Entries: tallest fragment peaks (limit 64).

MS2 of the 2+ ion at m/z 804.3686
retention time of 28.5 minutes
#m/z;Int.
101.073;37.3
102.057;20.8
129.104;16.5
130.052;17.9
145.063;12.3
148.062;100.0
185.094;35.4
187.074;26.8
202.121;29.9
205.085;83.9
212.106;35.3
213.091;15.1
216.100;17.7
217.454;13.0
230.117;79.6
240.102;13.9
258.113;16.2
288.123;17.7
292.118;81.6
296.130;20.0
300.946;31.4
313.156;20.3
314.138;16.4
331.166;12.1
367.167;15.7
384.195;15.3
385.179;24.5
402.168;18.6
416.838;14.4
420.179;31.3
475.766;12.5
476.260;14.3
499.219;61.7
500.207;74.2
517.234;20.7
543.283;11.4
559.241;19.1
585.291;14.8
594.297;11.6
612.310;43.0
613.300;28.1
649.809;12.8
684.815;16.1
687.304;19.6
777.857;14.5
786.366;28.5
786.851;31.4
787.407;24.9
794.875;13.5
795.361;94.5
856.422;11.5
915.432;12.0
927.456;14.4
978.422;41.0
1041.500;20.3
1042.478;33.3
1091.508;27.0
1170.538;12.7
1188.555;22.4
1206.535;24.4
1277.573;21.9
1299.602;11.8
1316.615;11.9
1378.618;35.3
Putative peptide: QTTADIKDAN(deam)EQSGE, probability 90%
Modified residues: deamidation on N10
Calculated monoisotopic mass: 1606.6958 Da
Share of listed intensity explained: 76%
Neutral mass: 1606.723 Da
Assignments: y1 148.062, y2 205.085, y3 292.118, y4 420.179, y9 978.422, y10 1091.508, y11 1206.535, y12 1277.573, y13 1378.618, b2 230.117, b3 331.166, b5 517.234, b11 1188.555, b12 1316.615, y1-H2O 130.052, y2-H2O 187.074, y4-H2O 402.168, b2-H2O 212.106, b2-NH3 213.091, b3-H2O 313.156, b3-NH3 314.138, b4-H2O 384.195, b4-NH3 385.179, b5-H2O 499.219, b5-NH3 500.207, b6-H2O 612.310, b8-NH3 856.422, b9-NH3 927.456, b10-H2O 1041.500, b10-NH3 1042.478, b11-H2O 1170.538, b12-H2O(2+) 649.809, a1 101.073, a2 202.121, prec-H2O(2+) 795.361, int SG 145.063, int QS 216.100, int EQ-H2O 240.102, int EQ 258.113, int TAD 288.123, immonium E 102.057

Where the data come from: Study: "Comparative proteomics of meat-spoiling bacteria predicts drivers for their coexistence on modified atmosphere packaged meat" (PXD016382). Experimental condition: material: bacterial cells; medium: meat simulation medium; time: exponential growth phase. Proteolysis: trypsin. Acquisition details: instrument Q Exactive HF-X, fragmentation HCD.